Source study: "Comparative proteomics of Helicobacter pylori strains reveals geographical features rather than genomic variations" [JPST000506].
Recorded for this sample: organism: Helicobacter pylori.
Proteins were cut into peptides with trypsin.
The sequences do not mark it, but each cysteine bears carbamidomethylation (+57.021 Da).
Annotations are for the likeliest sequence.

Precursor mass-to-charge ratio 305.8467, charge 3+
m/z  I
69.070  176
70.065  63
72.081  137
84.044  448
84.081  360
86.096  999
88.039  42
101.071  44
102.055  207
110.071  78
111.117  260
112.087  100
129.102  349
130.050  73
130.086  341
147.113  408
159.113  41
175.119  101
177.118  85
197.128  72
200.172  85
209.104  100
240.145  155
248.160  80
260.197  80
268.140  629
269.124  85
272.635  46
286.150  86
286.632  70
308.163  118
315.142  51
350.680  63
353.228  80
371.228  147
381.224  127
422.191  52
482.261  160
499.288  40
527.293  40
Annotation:
84.044 Imm-E-H2O
84.081 Imm-K-NH3
86.096 Imm-L/I
101.071 Imm-Q
102.055 a_1
112.087 Imm-R-NH3
129.102 y_1-H2O
130.086 y_1-NH3
147.113 y_1
260.197 y_2
268.140 b_2-H2O
269.124 b_2-NH3
286.150 b_2
371.228 y_3-NH3
381.224 b_3-H2O
499.288 y_4-H2O
527.293 int(RLEQ)
Assignment: ERLEQLK, probability 80%; else ERIEQLK, probability 15%
Leucine and isoleucine cannot be told apart here.
Precursor neutral mass: 914.518 Da